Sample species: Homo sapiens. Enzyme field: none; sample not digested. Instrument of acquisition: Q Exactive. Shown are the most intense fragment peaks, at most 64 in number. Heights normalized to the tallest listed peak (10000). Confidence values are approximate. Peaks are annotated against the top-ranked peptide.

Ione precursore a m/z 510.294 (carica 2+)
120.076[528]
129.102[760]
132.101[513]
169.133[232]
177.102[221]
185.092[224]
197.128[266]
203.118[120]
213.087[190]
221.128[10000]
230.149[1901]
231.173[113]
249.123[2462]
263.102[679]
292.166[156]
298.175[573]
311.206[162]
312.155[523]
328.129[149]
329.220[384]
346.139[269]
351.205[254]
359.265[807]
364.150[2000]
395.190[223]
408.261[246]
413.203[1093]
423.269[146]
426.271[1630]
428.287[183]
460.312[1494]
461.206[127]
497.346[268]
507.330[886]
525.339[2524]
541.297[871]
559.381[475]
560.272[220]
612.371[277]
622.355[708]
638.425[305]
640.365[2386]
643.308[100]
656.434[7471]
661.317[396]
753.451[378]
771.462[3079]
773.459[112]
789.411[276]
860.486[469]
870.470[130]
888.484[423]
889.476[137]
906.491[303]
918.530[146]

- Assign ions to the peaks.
  a2+ (221.128); y6+ (656.434); y7+ (771.462); int(PVTKV) (525.339); b2+ (249.123); b3+ (364.150); int(TK) (230.149); int(PVTK) (426.271); y4+ (460.312); int(DPVT) (413.203); y3+ (359.265); int(FD) (263.102); int(PVT) (298.175); int(DPV) (312.155); y1+ (132.101); y5+ (559.381); a8+ (860.486); b8+ (888.484); b6+ (661.317); int(VTK) (329.220); y7-H2O+ (753.451); y6-H2O+ (638.425); b7+ (789.411); b3-H2O+ (346.139); int(PV) (197.128); int(PV-CO) (169.133); int(DP-CO) (185.092); b5+ (560.272); int(DP) (213.087); int(VTKV) (428.287); int(VTK-H2O) (311.206); y8+ (918.530); b8-H2O+ (870.470); b4+ (461.206); y2+ (231.173); b6-H2O+ (643.308)

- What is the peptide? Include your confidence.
    TFDPVTKVL (prob. 99%)

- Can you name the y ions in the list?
  y1, y2, y3, y4, y5, y6, y7 and y8.

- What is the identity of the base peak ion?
  The identity of the m/z 221.128 peak is a2+: the first 2 residues (TF), charge 1+, minus CO.

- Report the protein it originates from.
  AP-3 complex subunit mu-1 (AP3M1, Q9Y2T2), residues 331 to 339.

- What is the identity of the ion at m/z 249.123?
  m/z 249.123 is labelled b2+, which refers to the first 2 residues (TF), charge 1+.